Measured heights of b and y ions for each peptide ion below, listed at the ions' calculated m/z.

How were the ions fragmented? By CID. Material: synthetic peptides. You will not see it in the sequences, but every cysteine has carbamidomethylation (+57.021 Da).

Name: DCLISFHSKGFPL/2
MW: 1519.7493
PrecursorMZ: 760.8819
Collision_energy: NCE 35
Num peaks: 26
229.1547 22 y2
276.0649 5 b2
376.2231 2 y3
389.1489 16 b3
502.2330 6 b4
510.2691 2 y9++
561.3395 6 y5
566.8111 3 y10++
573.2740 3 b10++
589.2650 3 b5
623.3531 5 y11++
646.8082 15 b11++
648.3715 15 y6
695.3347 10 b12++
703.3685 30 y12++
736.3334 2 b6
785.4304 16 y7
873.3923 10 b7
932.4988 11 y8
960.4244 5 b8
1019.5309 39 y9
1088.5193 10 b9
1132.6150 11 y10
1145.5408 4 b10
1245.6990 3 y11
1292.6093 100 b11

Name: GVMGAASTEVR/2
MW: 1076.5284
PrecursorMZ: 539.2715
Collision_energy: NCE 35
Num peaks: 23
157.0972 1 b2
175.1190 9 y1
274.1874 11 y2
288.1376 8 b3
296.1585 1 y5++
331.6770 2 y6++
345.1591 6 b4
367.1956 3 y7++
403.2299 11 y3
416.1962 32 b5
461.2266 100 y9++
487.2333 44 b6
504.2776 26 y4
510.7608 34 y10++
574.2654 18 b7
591.3097 42 y5
662.3468 56 y6
675.3130 6 b8
733.3839 15 y7
790.4053 44 y8
804.3557 9 b9
903.4241 12 b10
921.4459 14 y9

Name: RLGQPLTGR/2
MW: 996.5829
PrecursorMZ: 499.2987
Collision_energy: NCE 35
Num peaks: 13
175.1190 39 y1
232.1404 6 y2
270.1924 6 b2
327.2139 11 b3
333.1881 11 y3
383.7321 17 b7++
455.2725 100 b4
543.3250 67 y5
665.4093 67 b6
728.4050 61 y7
766.4570 33 b7
823.4785 56 b8
841.4890 94 y8

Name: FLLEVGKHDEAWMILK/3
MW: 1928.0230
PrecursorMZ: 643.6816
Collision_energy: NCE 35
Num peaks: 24
260.1969 2 y2
261.1598 8 b2
373.2809 1 y3
374.2438 2 b3
503.2864 3 b4
504.3214 2 y4
520.2822 5 b9++
571.7868 4 y9++
584.8035 5 b10++
602.3548 2 b5
620.3220 3 b11++
635.8343 24 y10++
659.3763 2 b6
664.3450 10 y11++
690.4008 3 y5
713.8792 22 y12++
761.4379 5 y6
778.8820 26 b13++
787.4713 1 b7
835.4240 100 b14++
890.4804 3 y7
891.9660 10 b15++
1005.5074 3 y8
1142.5663 3 y9

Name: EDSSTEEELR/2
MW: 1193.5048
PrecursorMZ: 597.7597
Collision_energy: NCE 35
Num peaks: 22
175.1190 9 y1
245.0768 8 b2
288.2030 32 y2
332.1089 3 b3
338.1690 1 y5++
388.6929 4 y6++
417.2456 50 y3
419.1409 3 b4
432.2089 5 y7++
475.7249 11 y8++
520.1885 7 b5
533.2384 8 y9++
546.2882 100 y4
649.2311 7 b6
675.3308 74 y5
776.3785 45 y6
778.2737 7 b7
863.4105 22 y7
907.3163 4 b8
950.4425 27 y8
1020.4004 5 b9
1065.4695 4 y9

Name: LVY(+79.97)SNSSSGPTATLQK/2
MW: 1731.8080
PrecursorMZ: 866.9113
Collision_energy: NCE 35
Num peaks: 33
275.1714 3 y2
388.2554 12 y3
451.7507 2 y9++
456.1894 31 b3
489.3031 35 y4
495.2667 1 y10++
538.7828 2 y11++
543.2214 11 b4
560.3402 15 y5
595.8042 4 y12++
639.3203 16 y13++
657.2643 18 b5
661.3879 5 y6
744.2964 21 b6
758.4407 32 y7
760.8351 100 y14++
810.3693 11 y15++
815.4622 49 y8
831.3284 23 b7
902.4942 43 y9
918.3605 21 b8
975.3819 15 b9
989.5262 36 y10
1072.4347 2 b10
1076.5582 31 y11
1173.4824 11 b11
1190.6012 18 y12
1244.5195 9 b12
1277.6332 55 y13
1345.5671 5 b13
1458.6512 6 b14
1520.6628 15 y14
1586.7098 9 b15

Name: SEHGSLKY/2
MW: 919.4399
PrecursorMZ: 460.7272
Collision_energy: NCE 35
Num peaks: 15
182.0812 23 y1
217.0819 5 b2
310.1761 7 y2
352.6899 100 y6++
354.1408 11 b3
370.1903 31 b7++
411.1623 4 b4
417.2112 2 y7++
423.2602 2 y3
498.1943 4 b5
510.2922 3 y4
567.3137 24 y5
611.2784 38 b6
704.3726 17 y6
739.3734 29 b7

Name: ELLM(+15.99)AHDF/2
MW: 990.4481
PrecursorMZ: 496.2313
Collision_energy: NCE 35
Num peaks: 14
166.0863 17 y1
243.1339 7 b2
281.1132 9 y2
318.6259 6 y5++
356.2180 4 b3
375.1680 67 y6++
413.6918 11 b7++
418.1721 23 y3
489.2092 100 y4
503.2534 1 b4
636.2446 64 y5
711.3494 3 b6
749.3287 25 y6
826.3763 11 b7

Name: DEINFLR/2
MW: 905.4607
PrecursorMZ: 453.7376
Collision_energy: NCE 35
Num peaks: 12
175.1190 10 y1
245.0768 76 b2
288.2030 13 y2
331.7029 8 y5++
358.1609 26 b3
396.2242 6 y6++
435.2714 43 y3
472.2038 7 b4
549.3143 89 y4
619.2722 6 b5
662.3984 100 y5
732.3563 6 b6

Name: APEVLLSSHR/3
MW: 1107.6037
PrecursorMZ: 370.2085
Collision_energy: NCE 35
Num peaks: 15
169.0972 12 b2
243.6246 12 y4++
298.1397 3 b3
300.1666 9 y5++
312.1779 6 y2
356.7086 9 y6++
397.2082 6 b4
399.2099 12 y3
406.2429 9 y7++
470.7642 100 y8++
486.2419 27 y4
510.2922 21 b5
519.2905 52 y9++
599.3260 6 y5
623.3763 6 b6